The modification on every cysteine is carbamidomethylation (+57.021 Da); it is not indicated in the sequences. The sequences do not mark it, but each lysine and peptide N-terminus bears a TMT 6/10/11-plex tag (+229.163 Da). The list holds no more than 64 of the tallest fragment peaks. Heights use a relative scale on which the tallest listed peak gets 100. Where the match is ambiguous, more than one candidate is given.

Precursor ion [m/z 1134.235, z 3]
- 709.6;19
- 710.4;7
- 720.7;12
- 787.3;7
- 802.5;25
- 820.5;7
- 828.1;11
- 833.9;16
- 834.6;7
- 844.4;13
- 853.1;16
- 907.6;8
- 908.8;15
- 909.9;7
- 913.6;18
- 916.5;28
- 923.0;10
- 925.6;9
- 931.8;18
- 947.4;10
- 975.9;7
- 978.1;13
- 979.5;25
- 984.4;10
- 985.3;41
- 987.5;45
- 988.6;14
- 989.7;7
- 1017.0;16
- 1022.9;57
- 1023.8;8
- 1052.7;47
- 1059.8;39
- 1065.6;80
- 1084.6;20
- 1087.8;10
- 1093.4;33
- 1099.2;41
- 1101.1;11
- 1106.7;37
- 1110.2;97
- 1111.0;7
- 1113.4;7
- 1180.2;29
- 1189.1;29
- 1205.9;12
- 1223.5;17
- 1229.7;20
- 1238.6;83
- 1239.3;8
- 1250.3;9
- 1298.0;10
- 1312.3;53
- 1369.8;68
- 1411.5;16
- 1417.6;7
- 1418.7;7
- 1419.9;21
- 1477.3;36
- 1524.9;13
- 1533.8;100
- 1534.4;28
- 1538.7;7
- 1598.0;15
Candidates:
1) KGDVVHCWYTGTLQDGTVFDTNIQTS [secure]
Chemical formula: C144[13C]8H232N36[15N]2O48S | Calculated monoisotopic mass: 3399.6811 Da | Matched intensity: 60% | Cleavages seen: 14 of 25 | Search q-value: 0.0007 | Taxon: Homo sapiens | Observed mass: 3399.683 Da | Termini: one end was not made by the enzyme
Assignments:
925.6 → y8
1538.7 → y14
802.5 → b9++
853.1 → b10++
1052.7 → b14++
1110.2 → b15++
1189.1 → b17++
1238.6 → b18++
1312.3 → b19++
1369.8 → b20++
913.6 → b20+++
947.4 → b21+++
1477.3 → b22++
985.3 → b22+++
1533.8 → b23++
1022.9 → b23+++
1598.0 → b24++
1065.6 → b24+++
1099.2 → b25+++
1101.1 → b15-H2O++
1180.2 → b17-H2O++
1229.7 → b18-H2O++
1411.5 → b21-H2O++
1524.9 → b23-H2O++

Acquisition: The sample is from Homo sapiens. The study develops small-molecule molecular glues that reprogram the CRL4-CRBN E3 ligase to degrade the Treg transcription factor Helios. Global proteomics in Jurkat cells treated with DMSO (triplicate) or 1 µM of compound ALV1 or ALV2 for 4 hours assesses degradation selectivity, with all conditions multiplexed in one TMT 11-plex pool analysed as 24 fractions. Protease used: trypsin. Acquisition: CID on Orbitrap Fusion Lumos. Fragment tolerance: 0.5 m/z.